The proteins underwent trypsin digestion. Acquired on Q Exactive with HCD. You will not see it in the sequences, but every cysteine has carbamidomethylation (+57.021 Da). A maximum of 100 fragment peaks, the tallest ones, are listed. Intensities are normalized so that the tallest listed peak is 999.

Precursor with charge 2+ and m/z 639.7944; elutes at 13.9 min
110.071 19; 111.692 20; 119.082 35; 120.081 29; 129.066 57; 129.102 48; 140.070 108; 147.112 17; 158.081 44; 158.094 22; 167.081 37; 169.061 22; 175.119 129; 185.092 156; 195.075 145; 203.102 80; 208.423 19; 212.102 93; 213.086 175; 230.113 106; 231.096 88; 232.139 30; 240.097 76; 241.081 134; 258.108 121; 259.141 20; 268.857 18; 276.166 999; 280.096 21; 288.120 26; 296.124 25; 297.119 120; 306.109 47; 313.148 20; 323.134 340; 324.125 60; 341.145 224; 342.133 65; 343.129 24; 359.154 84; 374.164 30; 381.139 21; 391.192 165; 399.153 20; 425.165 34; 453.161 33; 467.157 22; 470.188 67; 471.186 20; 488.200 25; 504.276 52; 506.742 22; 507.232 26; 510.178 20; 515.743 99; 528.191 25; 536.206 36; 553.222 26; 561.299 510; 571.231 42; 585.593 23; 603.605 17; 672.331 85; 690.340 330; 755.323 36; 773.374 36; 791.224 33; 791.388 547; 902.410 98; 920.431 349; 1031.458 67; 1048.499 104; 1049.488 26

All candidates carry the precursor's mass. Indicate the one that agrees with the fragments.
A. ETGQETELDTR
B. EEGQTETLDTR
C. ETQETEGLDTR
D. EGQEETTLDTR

C = ETQETEGLDTR. Per candidate, the matched b and y ions number 7 for A, 4 for B, 12 for C and 4 for D.

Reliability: firm
Interpreted peaks:
175.12: y1
276.17: y2
391.19: y3
504.28: y4
561.30: y5
690.34: y6
791.39: y7
920.43: y8
1048.50: y9
231.10: b2
359.15: b3
488.20: b4
158.09: y1-NH3
259.14: y2-NH3
374.16: y3-NH3
672.33: y6-H2O
773.37: y7-H2O
902.41: y8-H2O
1031.46: y9-NH3
515.74: y9-H2O(2+)
213.09: b2-H2O
341.15: b3-H2O
342.13: b3-NH3
470.19: b4-H2O
571.23: b5-H2O
203.10: a2
212.10: int(TQ-H2O)
230.11: int(TQ)
240.10: int(QE-H2O)
258.11: int(QE)
288.12: int(TEG)